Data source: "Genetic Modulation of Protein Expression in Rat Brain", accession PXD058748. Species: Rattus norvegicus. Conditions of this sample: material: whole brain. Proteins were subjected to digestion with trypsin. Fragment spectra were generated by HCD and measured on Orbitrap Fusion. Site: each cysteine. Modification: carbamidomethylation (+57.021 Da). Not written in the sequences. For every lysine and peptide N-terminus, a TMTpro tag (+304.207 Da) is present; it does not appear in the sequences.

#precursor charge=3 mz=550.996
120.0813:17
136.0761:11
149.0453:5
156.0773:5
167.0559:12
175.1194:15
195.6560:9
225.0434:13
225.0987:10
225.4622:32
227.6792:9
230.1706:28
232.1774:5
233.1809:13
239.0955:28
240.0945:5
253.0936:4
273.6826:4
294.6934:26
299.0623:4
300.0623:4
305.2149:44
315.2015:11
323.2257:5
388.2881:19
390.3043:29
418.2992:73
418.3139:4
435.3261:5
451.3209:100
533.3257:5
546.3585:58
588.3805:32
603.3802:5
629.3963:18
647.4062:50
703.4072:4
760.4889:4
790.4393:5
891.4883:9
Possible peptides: {"IQTLTSDHK": 0.99}
PTMs: only the fixed ones
Monoisotopic mass: 1649.9598 Da
Backbone bonds with an ion: 8 of 8
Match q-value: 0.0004
Precursor neutral mass: 1649.966 Da
Order not shown by the fragments: none
Peak labels: {"225.0987": "int. DH-CO", "253.0936": "int. DH", "294.6934": "y2^2", "305.2149": "cleaved tag", "390.3043": "a1", "418.2992": "b1", "451.3209": "y1", "546.3585": "b2", "588.3805": "y2", "629.3963": "b3-H2O", "647.4062": "b3", "703.4072": "y3", "760.4889": "b4", "790.4393": "y4", "891.4883": "y5"}